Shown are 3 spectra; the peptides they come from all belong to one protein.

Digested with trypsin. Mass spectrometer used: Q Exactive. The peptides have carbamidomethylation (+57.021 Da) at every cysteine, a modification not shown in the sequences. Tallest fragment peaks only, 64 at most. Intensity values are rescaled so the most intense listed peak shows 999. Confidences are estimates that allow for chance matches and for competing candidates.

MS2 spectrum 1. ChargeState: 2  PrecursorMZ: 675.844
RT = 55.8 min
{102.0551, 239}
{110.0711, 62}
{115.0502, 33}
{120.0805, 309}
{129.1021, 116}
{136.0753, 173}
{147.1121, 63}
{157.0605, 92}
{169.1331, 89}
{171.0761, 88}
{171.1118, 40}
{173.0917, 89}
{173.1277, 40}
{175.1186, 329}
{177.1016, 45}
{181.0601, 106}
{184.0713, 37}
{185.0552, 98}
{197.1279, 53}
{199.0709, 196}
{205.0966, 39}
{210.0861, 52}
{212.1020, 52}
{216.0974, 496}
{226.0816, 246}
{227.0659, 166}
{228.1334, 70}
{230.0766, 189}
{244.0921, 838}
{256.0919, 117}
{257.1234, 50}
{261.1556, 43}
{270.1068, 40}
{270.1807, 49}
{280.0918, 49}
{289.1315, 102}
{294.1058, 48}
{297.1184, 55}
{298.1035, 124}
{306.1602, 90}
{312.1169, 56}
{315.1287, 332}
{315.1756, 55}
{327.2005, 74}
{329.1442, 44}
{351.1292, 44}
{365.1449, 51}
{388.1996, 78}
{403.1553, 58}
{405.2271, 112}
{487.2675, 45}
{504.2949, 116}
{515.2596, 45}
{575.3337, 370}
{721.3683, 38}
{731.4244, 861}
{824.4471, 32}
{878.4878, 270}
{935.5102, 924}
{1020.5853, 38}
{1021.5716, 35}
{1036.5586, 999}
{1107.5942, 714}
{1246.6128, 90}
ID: NEATGFGVAVVMR - very strong, 99%
Peak identities:
imm(E): 102.0551
imm(F): 120.0805
VA internal: 171.1118
AT internal: 173.0917
y1: 175.1186
GF-CO internal: 177.1016
GF internal: 205.0966
a2: 216.0974
b2-H2O: 226.0816
b2-NH3: 227.0659
GVA internal: 228.1334
b2: 244.0921
VAV internal: 270.1807
y2-NH3: 289.1315
b3-H2O: 297.1184
b3-NH3: 298.1035
y2: 306.1602
b3: 315.1287
GVAV internal: 327.2005
y3-NH3: 388.1996
y3: 405.2271
y4-NH3: 487.2675
y4: 504.2949
y5: 575.3337
y7: 731.4244
y8: 878.4878
y9: 935.5102
y10: 1036.5586
y11: 1107.5942

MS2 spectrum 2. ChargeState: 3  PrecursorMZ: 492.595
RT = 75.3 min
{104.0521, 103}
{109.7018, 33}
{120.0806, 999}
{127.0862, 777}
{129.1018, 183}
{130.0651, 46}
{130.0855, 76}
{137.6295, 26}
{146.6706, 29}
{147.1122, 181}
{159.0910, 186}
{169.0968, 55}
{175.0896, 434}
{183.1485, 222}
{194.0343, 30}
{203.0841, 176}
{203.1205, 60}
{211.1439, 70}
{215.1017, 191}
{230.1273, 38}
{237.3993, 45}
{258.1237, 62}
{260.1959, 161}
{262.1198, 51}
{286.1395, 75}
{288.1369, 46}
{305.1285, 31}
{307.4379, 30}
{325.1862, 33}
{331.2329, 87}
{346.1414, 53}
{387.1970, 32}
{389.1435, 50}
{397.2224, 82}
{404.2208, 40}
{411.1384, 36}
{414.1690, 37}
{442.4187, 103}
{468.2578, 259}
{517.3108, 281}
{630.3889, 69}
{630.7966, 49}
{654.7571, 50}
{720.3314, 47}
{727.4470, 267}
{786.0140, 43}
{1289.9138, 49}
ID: AMVDAFNPIWALK - very strong, 99%
Peak identities:
imm(M): 104.0521
imm(F): 120.0806
y1-H2O: 129.1018
y1-NH3: 130.0855
y1: 147.1122
imm(W): 159.0910
a2: 175.0896
PI-CO internal: 183.1485
b2: 203.0841
PI internal: 211.1439
VD internal: 215.1017
WA-CO internal: 230.1273
WA internal: 258.1237
y2: 260.1959
FN internal: 262.1198
VDA internal: 286.1395
NPI internal: 325.1862
y3: 331.2329
MVD internal: 346.1414
PIW internal: 397.2224
PIWA internal: 468.2578
y4: 517.3108
y5: 630.3889
y6: 727.4470

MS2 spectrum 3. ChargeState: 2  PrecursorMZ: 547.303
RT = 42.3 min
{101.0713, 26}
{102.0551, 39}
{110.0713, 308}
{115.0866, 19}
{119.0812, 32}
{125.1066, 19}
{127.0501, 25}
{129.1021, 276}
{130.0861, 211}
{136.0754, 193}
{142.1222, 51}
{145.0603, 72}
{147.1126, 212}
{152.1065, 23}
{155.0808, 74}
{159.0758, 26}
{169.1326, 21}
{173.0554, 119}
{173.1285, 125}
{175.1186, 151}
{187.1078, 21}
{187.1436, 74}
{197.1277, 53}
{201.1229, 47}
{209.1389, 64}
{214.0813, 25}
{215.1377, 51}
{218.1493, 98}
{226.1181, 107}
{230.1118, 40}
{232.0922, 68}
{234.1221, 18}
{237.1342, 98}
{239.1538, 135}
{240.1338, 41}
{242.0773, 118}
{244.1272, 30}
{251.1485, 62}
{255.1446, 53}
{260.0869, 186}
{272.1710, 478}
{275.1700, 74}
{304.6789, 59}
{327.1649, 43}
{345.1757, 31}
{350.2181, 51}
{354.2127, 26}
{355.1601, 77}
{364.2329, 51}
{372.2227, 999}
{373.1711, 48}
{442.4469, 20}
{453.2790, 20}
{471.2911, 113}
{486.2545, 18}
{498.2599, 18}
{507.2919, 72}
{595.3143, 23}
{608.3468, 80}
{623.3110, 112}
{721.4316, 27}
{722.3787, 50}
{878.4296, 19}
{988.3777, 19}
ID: DGSLLHVPGAK - very strong, 99%
Peak identities:
imm(H): 110.0713
y1-H2O: 129.1021
y1-NH3: 130.0861
a2: 145.0603
y1: 147.1126
PG internal: 155.0808
VP-CO internal: 169.1326
b2: 173.0554
VP internal: 197.1277
y2-NH3: 201.1229
HV-CO internal: 209.1389
y2: 218.1493
PGA internal: 226.1181
a3: 232.0922
HV internal: 237.1342
b3-H2O: 242.0773
LH internal: 251.1485
b3: 260.0869
y3: 275.1700
y6 2+: 304.6789
a4: 345.1757
LHV internal: 350.2181
y4-H2O: 354.2127
b4-H2O: 355.1601
LLH internal: 364.2329
y4: 372.2227
b4: 373.1711
y5: 471.2911
b5: 486.2545
a6: 595.3143
y6: 608.3468
b6: 623.3110
y7: 721.4316
b7: 722.3787

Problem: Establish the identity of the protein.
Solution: Glutamate dehydrogenase (HMPREF9195_02299, A0AA87NKC4, Treponema medium).

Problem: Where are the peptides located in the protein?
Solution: NEATGFGVAVVMR (188-200), DGSLLHVPGAK (271-281), AMVDAFNPIWALK (380-392).

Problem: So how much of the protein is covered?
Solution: The coverage comes to 37 of 421 residues, or 9%.